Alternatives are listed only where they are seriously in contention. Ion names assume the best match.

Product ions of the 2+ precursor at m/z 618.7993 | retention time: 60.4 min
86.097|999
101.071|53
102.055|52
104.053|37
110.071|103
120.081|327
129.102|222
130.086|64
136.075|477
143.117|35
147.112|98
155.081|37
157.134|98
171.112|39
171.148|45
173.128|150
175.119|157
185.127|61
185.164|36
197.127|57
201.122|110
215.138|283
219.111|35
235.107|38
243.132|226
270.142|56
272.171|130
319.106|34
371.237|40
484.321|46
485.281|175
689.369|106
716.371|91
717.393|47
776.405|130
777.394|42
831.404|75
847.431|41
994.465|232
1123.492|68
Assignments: Imm-L/I 86.097; Imm-Y 136.075; a2 215.138; y8 994.465; b2 243.132; y1 175.119; y2 272.171; y6 716.371; y7 831.404; y9 1123.492; internal-VP 197.127; Imm-E 102.055; y4 484.321; y3 371.237
Likeliest peptide: IEYDCELVPR
Confidence in the match: 0.99
Not ruled out: none found
Monoisotopic mass: 1235.5856 Da | Error: -1.3 ppm | Intensity explained: 57% | Bond coverage: 8 of 9 | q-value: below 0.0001 | Taxon: Homo sapiens | Precursor neutral mass: 1235.584 Da | Order not shown by the fragments: C5-E6

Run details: The sample material stems from Homo sapiens. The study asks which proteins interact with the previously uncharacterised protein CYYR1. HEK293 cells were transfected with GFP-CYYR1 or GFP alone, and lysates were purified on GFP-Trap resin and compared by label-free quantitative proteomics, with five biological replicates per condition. Recorded for this sample: strain: HEK293; material: cell lysate; extract: GFP-Trap affinity pull-down. Digestion enzyme: trypsin. Fragment spectra were generated by HCD and measured on Q Exactive HF-X.